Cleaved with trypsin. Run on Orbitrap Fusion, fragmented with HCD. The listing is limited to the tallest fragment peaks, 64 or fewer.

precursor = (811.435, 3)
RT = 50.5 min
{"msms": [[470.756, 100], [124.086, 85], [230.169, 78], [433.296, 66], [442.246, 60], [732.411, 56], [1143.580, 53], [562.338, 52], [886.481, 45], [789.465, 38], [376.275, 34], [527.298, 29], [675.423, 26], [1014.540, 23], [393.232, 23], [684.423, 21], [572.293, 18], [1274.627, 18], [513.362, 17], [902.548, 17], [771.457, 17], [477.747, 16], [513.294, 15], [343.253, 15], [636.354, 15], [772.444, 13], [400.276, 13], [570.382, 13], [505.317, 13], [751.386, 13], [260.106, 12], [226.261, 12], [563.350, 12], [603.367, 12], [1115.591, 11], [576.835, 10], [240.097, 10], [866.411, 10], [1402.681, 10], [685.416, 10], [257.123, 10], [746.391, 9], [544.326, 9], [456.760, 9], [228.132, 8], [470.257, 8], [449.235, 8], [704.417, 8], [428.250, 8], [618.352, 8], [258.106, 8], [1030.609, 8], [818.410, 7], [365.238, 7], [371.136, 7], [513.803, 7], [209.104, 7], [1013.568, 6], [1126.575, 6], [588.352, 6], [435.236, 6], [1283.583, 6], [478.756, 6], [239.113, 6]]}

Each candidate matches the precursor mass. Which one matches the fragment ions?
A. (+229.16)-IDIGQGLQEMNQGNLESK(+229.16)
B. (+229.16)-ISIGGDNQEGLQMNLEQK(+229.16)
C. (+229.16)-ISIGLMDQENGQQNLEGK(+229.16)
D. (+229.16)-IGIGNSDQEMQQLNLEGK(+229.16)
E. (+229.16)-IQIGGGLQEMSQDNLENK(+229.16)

The answer is D, (+229.16)-IGIGNSDQEMQQLNLEGK(+229.16). Matched fragment ions of the b and y series: 2 for A, 6 for B, 6 for C, 18 for D and 2 for E.

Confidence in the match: very strong, 99%
Matched peaks: y1+ = 376.275, y2+ = 433.296, y3+ = 562.338, y4+ = 675.423, y5+ = 789.465, y6+ = 902.548, y7+ = 1030.609, b1+ = 343.253, b2+ = 400.276, b3+ = 513.362, b4+ = 570.382, b5+ = 684.423, b6+ = 771.457, b7+ = 886.481, b8+ = 1014.540, b9+ = 1143.580, b10+ = 1274.627, b11+ = 1402.681, y3-H2O+ = 544.326, y5-NH3+ = 772.444, y9-H2O++ = 636.354, a9+ = 1115.591, int(LN) = 228.132, int(QE-H2O) = 240.097, int(QQ) = 257.123, int(QE) = 258.106, int(MQ) = 260.106, int(LNLE) = 470.257, intact tag = 230.169